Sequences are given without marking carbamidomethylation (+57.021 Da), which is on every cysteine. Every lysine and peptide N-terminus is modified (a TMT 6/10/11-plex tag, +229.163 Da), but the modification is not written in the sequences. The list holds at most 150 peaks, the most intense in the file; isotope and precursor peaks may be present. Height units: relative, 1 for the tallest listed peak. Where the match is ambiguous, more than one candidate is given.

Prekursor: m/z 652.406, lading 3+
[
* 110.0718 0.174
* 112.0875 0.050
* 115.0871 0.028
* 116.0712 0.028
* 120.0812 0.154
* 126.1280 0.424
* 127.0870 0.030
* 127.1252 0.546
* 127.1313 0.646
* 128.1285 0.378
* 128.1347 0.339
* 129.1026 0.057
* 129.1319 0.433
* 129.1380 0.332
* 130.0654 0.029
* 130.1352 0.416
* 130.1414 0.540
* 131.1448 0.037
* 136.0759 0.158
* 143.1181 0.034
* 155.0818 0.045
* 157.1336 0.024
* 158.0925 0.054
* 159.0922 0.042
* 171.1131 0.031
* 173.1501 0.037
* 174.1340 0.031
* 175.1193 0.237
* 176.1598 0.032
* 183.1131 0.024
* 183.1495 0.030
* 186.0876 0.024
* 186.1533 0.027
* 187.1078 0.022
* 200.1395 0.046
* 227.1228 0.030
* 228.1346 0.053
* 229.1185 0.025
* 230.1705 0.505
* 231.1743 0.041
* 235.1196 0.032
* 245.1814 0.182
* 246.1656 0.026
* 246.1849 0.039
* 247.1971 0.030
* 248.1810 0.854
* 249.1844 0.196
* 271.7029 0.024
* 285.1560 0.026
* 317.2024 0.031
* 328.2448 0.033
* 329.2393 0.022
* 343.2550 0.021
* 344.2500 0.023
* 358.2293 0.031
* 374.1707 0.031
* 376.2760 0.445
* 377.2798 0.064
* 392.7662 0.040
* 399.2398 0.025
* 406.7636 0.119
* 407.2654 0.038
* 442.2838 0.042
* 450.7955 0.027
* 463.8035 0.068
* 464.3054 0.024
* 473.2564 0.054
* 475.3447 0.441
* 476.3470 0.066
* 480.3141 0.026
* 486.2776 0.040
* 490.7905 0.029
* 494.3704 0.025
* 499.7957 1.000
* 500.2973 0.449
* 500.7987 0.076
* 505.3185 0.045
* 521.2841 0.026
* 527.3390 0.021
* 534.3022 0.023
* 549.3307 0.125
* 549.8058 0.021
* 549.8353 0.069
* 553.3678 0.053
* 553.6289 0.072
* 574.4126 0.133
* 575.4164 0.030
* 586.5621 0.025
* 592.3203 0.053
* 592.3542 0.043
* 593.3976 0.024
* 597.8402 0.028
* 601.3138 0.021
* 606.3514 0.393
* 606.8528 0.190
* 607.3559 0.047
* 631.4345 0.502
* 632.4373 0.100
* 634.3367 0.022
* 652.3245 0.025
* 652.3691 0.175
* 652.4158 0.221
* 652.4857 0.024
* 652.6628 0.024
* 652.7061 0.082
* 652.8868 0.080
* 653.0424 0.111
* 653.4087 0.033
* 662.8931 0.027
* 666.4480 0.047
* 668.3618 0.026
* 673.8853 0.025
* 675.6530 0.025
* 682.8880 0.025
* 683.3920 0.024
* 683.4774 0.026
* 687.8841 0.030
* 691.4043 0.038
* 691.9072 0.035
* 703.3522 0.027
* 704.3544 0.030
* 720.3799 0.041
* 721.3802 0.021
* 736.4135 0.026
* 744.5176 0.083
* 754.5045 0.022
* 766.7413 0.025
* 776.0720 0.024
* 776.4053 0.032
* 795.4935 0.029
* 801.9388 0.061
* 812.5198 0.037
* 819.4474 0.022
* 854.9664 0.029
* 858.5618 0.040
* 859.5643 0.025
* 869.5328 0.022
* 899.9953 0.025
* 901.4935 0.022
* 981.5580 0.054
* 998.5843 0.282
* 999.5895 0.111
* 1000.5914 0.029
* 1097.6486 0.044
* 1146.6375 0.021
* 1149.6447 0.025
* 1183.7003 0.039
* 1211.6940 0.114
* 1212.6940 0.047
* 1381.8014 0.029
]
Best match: RALLEADVNLGVVK [99%]
Elemental formula: C82[13C]8H157N21[15N]2O24 | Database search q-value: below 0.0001 | Stretches of unproven order: R1-L4
Assigned peaks:
  376.2760 y1 +K
  475.3447 y2 +V
  574.4126 y3 +V
  631.4345 y4 +G
  744.5176 y5 +L
  858.5618 y6 +N
  683.4774 b4
  812.5198 b5 +E
  406.7636 b5++
  442.2838 b6++ +A
  998.5843 b7 +D
  499.7957 b7++
  1097.6486 b8 +V
  549.3307 b8++
  1211.6940 b9 +N
  606.3514 b9++
  662.8931 b10++ +L
  1381.8014 b11 +G
  691.4043 b11++
  553.3678 b3-NH3
  666.4480 b4-NH3
  795.4935 b5-NH3
  981.5580 b7-NH3
  490.7905 b7-H2O++
  597.8402 b9-NH3++
  682.8880 b11-NH3++
  1183.7003 a9
  143.1181 LG-CO internal
  171.1131 LG internal
  200.1395 NL-CO internal
  228.1346 NL internal
  285.1560 NLG internal
  112.0875 R-NH3 immonium
  230.1705 tag ion
  126.1280 reporter ion
  127.1252 reporter ion
  127.1313 reporter ion
  128.1285 reporter ion
  128.1347 reporter ion
  129.1319 reporter ion
  129.1380 reporter ion
  130.1352 reporter ion
  130.1414 reporter ion
  131.1448 reporter ion
  231.1743 tag ion isotope
  377.2798 y1 isotope
  407.2654 b5++ isotope
  476.3470 y2 isotope
  500.2973 b7++ isotope
  500.7987 b7++ 2nd isotope
  549.8353 b8++ isotope
  575.4164 y3 isotope
  606.8528 b9++ isotope
  607.3559 b9++ 2nd isotope
  632.4373 y4 isotope
  683.3920 b11-NH3++ isotope
  691.9072 b11++ isotope
  859.5643 y6 isotope
  999.5895 b7 isotope
  1000.5914 b7 2nd isotope
  1212.6940 b9 isotope

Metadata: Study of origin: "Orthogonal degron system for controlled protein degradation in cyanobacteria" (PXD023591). Derived from Synechococcus elongatus PCC 7942 = FACHB-805. The sample: strain: PCC 7942; method: TMT labelling, nanoLC-MS/MS Q Exactive HF-X, HCD DDA; mixed conditions: uninduced, 2 h induced, 4 h induced degron system (3 replicates each). The sample was digested using trypsin.